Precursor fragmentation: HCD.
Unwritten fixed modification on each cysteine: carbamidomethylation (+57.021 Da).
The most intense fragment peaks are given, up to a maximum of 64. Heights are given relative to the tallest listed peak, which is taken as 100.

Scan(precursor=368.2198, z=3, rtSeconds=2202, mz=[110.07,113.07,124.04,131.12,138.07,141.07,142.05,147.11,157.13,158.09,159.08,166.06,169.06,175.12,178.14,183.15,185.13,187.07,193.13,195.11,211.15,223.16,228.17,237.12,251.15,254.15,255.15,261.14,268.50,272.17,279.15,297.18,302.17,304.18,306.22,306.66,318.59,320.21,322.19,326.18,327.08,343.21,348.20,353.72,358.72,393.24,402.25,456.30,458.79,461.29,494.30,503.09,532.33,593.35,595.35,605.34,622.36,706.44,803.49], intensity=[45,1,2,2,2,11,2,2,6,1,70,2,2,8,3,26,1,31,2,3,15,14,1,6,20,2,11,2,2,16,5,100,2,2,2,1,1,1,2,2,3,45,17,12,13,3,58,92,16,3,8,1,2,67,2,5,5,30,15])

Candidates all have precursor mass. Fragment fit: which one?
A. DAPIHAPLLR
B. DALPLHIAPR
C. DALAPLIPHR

Option B. Number of matched b and y ions: 6 for A, 12 for B and 6 for C.

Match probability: 0.99
Peak labels:
175.12,y_1+
272.17,y_2+
343.21,y_3+
456.30,y_4+
593.35,y_5+
297.18,y_5++
706.44,y_6+
353.72,y_6++
803.49,y_7+
402.25,y_7++
268.50,y_7+++
458.79,y_8++
187.07,b_2+
158.09,y_1-NH3+
255.15,y_2-NH3+
326.18,y_3-NH3+
169.06,b_2-H2O+
159.08,a_2+
157.13,int AL-CO
183.15,int LP-CO
185.13,int AL
211.15,int LP
223.16,int LH-CO
251.15,int LH
322.19,int HIA
348.20,int PLH
461.29,int LPLH
532.33,int PLHIA
110.07,imm H